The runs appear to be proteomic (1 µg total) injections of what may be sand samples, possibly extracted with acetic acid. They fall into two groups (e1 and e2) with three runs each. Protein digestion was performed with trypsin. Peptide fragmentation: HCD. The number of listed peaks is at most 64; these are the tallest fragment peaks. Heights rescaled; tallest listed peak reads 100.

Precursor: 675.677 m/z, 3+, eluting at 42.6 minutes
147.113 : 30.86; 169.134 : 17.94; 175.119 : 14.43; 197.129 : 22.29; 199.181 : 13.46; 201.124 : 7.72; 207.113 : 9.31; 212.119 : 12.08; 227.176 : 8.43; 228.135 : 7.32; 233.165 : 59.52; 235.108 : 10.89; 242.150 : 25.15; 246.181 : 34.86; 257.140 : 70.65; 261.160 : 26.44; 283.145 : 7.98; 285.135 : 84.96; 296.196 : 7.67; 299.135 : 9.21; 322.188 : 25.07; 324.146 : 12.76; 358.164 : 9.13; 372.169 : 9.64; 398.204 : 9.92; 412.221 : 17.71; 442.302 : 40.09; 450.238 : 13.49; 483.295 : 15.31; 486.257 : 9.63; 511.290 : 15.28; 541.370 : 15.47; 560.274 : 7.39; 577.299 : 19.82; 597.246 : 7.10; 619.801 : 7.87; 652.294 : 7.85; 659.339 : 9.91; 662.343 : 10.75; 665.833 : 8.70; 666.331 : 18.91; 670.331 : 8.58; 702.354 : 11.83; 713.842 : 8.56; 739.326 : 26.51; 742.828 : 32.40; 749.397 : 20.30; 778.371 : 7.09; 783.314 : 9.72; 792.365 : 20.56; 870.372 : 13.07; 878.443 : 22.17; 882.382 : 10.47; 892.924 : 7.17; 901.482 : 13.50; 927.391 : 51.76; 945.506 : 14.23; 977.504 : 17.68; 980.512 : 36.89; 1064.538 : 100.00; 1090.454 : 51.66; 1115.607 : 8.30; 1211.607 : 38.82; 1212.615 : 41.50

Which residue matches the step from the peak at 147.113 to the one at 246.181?
That is a gap of 99.068, so it matches valine (V) (residue mass 99.068).

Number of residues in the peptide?
The peptide has 18 residues.

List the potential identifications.
KLEDICPSTHNMDVPVVK
Assignment confidence: confident, 99%

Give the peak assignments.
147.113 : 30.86 [y1]; 169.134 : 17.94 [none]; 175.119 : 14.43 [none]; 197.129 : 22.29 [none]; 199.181 : 13.46 [none]; 201.124 : 7.72 [none]; 207.113 : 9.31 [none]; 212.119 : 12.08 [none]; 227.176 : 8.43 [none]; 228.135 : 7.32 [none]; 233.165 : 59.52 [none]; 235.108 : 10.89 [none]; 242.150 : 25.15 [none]; 246.181 : 34.86 [y2]; 257.140 : 70.65 [none]; 261.160 : 26.44 [none]; 283.145 : 7.98 [none]; 285.135 : 84.96 [none]; 296.196 : 7.67 [none]; 299.135 : 9.21 [none]; 322.188 : 25.07 [none]; 324.146 : 12.76 [none]; 358.164 : 9.13 [none]; 372.169 : 9.64 [none]; 398.204 : 9.92 [none]; 412.221 : 17.71 [none]; 442.302 : 40.09 [y4]; 450.238 : 13.49 [none]; 483.295 : 15.31 [none]; 486.257 : 9.63 [b4]; 511.290 : 15.28 [none]; 541.370 : 15.47 [y5]; 560.274 : 7.39 [none]; 577.299 : 19.82 [none]; 597.246 : 7.10 [none]; 619.801 : 7.87 [b11++]; 652.294 : 7.85 [none]; 659.339 : 9.91 [none]; 662.343 : 10.75 [y12++]; 665.833 : 8.70 [none]; 666.331 : 18.91 [none]; 670.331 : 8.58 [none]; 702.354 : 11.83 [b6]; 713.842 : 8.56 [y13++]; 739.326 : 26.51 [none]; 742.828 : 32.40 [b13++]; 749.397 : 20.30 [none]; 778.371 : 7.09 [none]; 783.314 : 9.72 [none]; 792.365 : 20.56 [b14++]; 870.372 : 13.07 [none]; 878.443 : 22.17 [none]; 882.382 : 10.47 [none]; 892.924 : 7.17 [none]; 901.482 : 13.50 [y8]; 927.391 : 51.76 [none]; 945.506 : 14.23 [none]; 977.504 : 17.68 [none]; 980.512 : 36.89 [none]; 1064.538 : 100.00 [none]; 1090.454 : 51.66 [none]; 1115.607 : 8.30 [none]; 1211.607 : 38.82 [none]; 1212.615 : 41.50 [none]

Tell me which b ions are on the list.
b4, b6, b11, b13 and b14.

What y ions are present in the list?
y1, y2, y4, y5, y8, y12 and y13.